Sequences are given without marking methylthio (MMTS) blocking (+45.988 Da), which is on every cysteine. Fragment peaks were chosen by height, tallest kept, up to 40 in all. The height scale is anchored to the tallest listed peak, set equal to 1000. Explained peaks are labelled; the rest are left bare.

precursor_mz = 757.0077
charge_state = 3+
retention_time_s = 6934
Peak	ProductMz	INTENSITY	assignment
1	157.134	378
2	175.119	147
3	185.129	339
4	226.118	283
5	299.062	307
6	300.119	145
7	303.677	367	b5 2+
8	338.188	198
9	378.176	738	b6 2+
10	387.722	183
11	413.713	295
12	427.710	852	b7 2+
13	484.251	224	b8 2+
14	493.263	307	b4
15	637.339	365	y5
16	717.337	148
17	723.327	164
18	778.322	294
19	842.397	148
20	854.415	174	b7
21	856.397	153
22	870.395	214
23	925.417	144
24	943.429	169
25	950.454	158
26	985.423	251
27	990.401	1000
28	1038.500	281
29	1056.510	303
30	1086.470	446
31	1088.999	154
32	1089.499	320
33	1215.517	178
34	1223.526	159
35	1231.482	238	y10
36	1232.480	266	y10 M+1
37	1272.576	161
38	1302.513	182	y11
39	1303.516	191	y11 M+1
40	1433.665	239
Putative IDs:
  RQAHLCVLASNCDEPMYVK, 90%
Precursor error: +1.4 ppm
Matched intensity: 35%
Cleavages seen: 7 of 18
Protein: Small ribosomal subunit protein eS12 (Rps12, P63323)
Position in protein: 45-63
Measured neutral mass: 2268.001 Da
Likely interfering peptide: LASTEYAIYDHNITPLHTDFSGSSTER (4+), giving 175.119 [y1] | 185.129 [b2] | 723.327 [y7] | 870.395 [y8] | 985.423 [y9] | 1086.470 [y10] | 1223.526 [y11] | 1433.665 [y13]

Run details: Sample: Mus musculus. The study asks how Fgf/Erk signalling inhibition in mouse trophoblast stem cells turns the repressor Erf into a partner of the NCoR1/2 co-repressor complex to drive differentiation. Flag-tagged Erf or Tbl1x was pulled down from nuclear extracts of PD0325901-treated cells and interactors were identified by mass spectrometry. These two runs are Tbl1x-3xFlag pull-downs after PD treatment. Conditions of this sample: strain: TSGFP trophoblast stem cell line; material: trophoblast stem cells; genotype: Tbl1x-3xFlag overexpression; treatment: PD0325901; dose: 3 µM; extract: anti-FLAG co-immunoprecipitation of nuclear extract, on-bead digest; method: Orbitrap Fusion Lumos. The protein sample was treated with trypsin for digestion. Peptide fragmentation: HCD.